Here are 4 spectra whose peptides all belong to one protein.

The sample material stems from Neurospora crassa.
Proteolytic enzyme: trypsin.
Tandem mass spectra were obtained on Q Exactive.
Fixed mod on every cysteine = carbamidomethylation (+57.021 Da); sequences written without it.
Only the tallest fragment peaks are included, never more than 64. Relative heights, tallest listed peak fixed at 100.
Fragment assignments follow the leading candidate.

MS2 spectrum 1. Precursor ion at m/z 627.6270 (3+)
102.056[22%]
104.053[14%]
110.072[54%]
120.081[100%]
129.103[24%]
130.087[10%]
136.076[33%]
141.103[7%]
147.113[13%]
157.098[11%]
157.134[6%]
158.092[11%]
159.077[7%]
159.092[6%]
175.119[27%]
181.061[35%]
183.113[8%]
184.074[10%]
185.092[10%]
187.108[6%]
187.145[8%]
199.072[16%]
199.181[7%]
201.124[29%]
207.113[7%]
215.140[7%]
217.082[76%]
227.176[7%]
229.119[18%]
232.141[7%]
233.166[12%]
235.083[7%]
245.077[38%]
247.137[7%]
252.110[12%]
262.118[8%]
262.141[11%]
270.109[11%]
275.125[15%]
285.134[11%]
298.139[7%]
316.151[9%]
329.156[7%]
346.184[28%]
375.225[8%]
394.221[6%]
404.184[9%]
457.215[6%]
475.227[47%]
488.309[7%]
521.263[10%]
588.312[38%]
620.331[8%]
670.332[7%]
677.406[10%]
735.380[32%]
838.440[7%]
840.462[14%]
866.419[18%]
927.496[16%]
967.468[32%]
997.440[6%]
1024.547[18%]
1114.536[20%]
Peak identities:
175.119	y1
232.141	y2
346.184	y3
475.227	y4
588.312	y5
735.380	y6
866.419	y7
967.468	y8
1114.536	y9
245.077	b2
158.092	y1-NH3
329.156	y3-NH3
457.215	y4-H2O
997.440	b9-H2O
217.082	a2
159.077	int(TG)
252.110	int(NH)
285.134	int(HF)
102.056	imm. E
104.053	imm. M
110.072	imm. H
120.081	imm. F
Peptide call: DETGLNHFTMFIENGR (very high)

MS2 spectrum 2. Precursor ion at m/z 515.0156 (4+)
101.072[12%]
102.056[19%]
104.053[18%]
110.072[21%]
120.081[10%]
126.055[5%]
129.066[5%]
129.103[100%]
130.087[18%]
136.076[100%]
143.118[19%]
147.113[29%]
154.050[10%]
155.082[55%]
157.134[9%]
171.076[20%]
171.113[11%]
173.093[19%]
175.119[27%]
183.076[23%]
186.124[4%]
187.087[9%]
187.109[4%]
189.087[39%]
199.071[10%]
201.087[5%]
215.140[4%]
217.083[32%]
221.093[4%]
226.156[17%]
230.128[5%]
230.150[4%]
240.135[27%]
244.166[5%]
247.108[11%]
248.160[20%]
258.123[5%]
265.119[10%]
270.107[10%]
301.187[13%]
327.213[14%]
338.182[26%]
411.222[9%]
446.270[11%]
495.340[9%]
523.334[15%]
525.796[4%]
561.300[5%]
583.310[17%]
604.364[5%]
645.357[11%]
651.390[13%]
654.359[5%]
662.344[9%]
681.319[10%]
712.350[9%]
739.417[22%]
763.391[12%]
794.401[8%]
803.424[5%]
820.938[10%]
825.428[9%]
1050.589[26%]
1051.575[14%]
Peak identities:
147.113	y1
248.160	y2
411.222	y3
583.310	y5
712.350	y6
825.428	y7
1050.589	y9
525.796	y9²⁺
654.359	y11²⁺
739.417	y13²⁺
820.938	y14²⁺
201.087	b2
129.103	y1-H2O
130.087	y1-NH3
230.150	y2-H2O
645.357	y11-H2O²⁺
183.076	b2-H2O
270.107	b3-H2O
102.056	a1
173.093	a2
136.076	imm. Y
Peptide call: EASEYGLEKPKLETAYTK (very high)

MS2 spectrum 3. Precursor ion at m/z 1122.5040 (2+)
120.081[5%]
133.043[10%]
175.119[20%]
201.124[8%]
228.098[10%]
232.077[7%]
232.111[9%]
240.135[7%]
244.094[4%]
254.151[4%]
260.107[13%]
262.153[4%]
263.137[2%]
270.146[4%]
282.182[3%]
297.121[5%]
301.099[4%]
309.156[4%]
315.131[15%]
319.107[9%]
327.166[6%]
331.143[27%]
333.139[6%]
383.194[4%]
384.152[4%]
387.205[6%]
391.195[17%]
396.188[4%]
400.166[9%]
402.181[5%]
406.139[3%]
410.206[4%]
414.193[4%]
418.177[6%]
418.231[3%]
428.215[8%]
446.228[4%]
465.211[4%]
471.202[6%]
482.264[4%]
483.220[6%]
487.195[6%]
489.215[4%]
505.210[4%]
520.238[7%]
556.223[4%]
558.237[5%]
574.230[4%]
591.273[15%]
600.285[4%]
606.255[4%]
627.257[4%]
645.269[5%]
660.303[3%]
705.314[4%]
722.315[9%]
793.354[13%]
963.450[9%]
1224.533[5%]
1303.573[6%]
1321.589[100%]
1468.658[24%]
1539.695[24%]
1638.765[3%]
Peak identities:
175.119	y1
391.195	y3
520.238	y4
591.273	y5
722.315	y6
793.354	y7
963.450	y9
1224.533	y11
1321.589	y12
1468.658	y13
1539.695	y14
1638.765	y15
201.124	b2
446.228	b5
606.255	b6
1303.573	y12-H2O
270.146	b3-H2O
428.215	b5-H2O
418.231	a5
232.077	int(AC)
232.111	int(CV-CO)
260.107	int(CV)
301.099	int(SAC-H2O)
319.107	int(SAC)
331.143	int(ACV)
333.139	int(SSSA)
387.205	int(LAMA)
402.181	int(ACVA)
406.139	int(SSAC)
418.177	int(SACV)
600.285	int(PTCGLA)
120.081	imm. F
133.043	imm. C(cam)
Peptide call: LSSSACVAFPTCGLAMAESER (very high)

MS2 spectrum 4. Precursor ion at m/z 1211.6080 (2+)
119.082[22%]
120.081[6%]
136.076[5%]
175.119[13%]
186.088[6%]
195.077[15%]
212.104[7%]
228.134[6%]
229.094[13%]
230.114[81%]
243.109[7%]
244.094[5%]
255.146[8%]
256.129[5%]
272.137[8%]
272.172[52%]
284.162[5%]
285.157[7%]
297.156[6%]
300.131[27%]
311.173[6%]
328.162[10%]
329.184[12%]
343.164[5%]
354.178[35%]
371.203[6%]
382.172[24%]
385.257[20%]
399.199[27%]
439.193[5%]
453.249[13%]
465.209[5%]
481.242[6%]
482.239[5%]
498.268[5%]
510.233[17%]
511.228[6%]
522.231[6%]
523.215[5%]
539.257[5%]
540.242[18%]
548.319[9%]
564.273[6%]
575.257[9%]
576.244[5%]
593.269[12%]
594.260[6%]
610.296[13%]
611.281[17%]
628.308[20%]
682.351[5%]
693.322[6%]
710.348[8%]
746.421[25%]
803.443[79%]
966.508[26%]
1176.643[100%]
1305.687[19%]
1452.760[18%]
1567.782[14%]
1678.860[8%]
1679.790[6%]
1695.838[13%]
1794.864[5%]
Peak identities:
175.119	y1
272.172	y2
385.257	y3
548.319	y4
746.421	y6
803.443	y7
966.508	y8
1176.643	y10
1305.687	y11
1452.760	y12
1567.782	y13
1695.838	y14
230.114	b2
329.184	b3
628.308	b7
255.146	y2-NH3
212.104	b2-H2O
311.173	b3-H2O
539.257	b6-H2O
540.242	b6-NH3
610.296	b7-H2O
611.281	b7-NH3
710.348	b8-NH3
186.088	int(NA)
228.134	int(QV)
229.094	int(GGN)
243.109	int(GNA)
244.094	int(QD)
256.129	int(GPT)
285.157	int(QVG)
300.131	int(GGNA)
328.162	int(VGGN)
343.164	int(VQD)
120.081	imm. F
136.076	imm. Y
Peptide call: TQVGGNAVQDFEPLYGPTYLPR (very high)

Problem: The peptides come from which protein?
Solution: Sulfite reductase [NADPH] subunit beta (cys-4, Q7S8U6).